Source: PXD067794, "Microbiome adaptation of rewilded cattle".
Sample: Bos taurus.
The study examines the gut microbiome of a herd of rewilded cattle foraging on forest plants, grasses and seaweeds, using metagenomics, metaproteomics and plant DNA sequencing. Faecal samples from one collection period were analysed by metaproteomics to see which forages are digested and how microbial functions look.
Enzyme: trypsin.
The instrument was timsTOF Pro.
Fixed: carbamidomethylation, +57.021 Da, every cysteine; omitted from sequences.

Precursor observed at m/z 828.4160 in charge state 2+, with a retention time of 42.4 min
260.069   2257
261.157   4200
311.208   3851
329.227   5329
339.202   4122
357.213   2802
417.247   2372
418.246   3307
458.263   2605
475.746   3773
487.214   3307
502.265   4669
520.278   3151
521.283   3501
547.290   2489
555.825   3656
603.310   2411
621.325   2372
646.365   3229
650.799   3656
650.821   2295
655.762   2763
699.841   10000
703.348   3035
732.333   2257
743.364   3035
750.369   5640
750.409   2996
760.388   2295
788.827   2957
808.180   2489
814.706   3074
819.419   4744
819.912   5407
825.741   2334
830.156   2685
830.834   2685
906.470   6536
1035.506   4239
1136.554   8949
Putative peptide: LGSVYTEGGFVEGVNK
Est. probability: 99%
Modifications: none
Error: -1.7 ppm
Backbone bonds with an ion: 8 of 15
Protein: Bile salt-activated lipase (CEL, P30122)
Residues: 21-36
Species: Bos taurus
What each peak is: 261.16 -> y2 | 339.20 -> b4-H2O | 357.21 -> b4 | 417.25 -> y4 | 502.27 -> b5-H2O | 520.28 -> b5 | 603.31 -> b6-H2O | 621.33 -> b6 | 699.84 -> y13 2+ | 743.36 -> y14 2+ | 750.37 -> b7 | 819.42 -> precursor-H2O 2+ | 819.91 -> precursor-NH3 2+ | 906.47 -> y9 | 1035.51 -> y10 | 1136.55 -> y11